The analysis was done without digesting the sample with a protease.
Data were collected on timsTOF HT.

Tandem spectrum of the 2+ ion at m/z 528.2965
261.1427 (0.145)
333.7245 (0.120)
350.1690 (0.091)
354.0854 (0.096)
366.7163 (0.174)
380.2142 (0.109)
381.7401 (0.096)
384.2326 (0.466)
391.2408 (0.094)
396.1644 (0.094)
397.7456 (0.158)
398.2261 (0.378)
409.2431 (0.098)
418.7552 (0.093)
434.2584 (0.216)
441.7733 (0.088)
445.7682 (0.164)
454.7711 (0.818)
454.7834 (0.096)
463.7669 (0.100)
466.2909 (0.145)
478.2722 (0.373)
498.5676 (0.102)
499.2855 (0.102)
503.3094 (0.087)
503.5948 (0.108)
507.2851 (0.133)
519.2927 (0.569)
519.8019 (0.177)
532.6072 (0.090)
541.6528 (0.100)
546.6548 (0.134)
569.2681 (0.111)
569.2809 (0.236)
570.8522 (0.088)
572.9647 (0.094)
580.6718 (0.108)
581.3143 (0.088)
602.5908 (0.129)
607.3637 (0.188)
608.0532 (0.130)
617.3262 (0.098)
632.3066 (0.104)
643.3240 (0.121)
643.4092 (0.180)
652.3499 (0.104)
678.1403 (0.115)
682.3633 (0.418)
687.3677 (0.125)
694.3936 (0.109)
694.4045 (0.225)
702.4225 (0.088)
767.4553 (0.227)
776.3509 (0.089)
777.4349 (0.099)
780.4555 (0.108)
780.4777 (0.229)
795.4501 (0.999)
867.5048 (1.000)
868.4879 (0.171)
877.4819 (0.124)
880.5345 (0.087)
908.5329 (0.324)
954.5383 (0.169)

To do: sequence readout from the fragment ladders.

The precursor ion at m/z 528.2965 carries charge 2+, so its neutral mass is 1054.578 Da.

y-ion series, C-terminus onward, starting at 19.018 (water plus a proton):
y2 261.1427: +242.1249 = possibly E + L/I, or K + N
y ion 643.4092: +382.2665 = an unresolved gap
y ion 780.4777: +137.0685 = H
y ion 867.5048: +87.0271 = S
y ion 954.5383: +87.0335 = S
Interval from the last y ion to the full peptide (MH+): 101.05 = T

b ions: N-terminus first, starting mass one proton (1.007):
b ion 569.2809: +568.2736 = an unresolved gap
b ion 682.3633: +113.0824 = L/I
b ion 795.4501: +113.0868 = L/I
b ion 908.5329: +113.0828 = L/I
MH+ less water exceeds the last b ion by 129.04, corresponding to E

The complement of y 643.4092 lies 156.10 from b 569.2809: R

TSSHRLLLE is the matched peptide, and its calculated mass is 1054.577 Da. The masses do not tell L from I, so that choice is not read from the ladders.

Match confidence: almost certain, 99%
Assigned peaks:
- y7+, 867.5048
- b7+, 795.4501
- b8++, 454.7711
- p-H2O++, 519.2927
- b6+, 682.3633
- b7++, 398.2261
- b8+, 908.5329
- b5+, 569.2809
- y6+, 780.4777
- a7+, 767.4553
- y7++, 434.2584
- y5+, 643.4092
- y8+, 954.5383
- b8-H2O++, 445.7682
- y2+, 261.1427
- b7-H2O+, 777.4349
- y6-H2O++, 381.7401
- a8+, 880.5345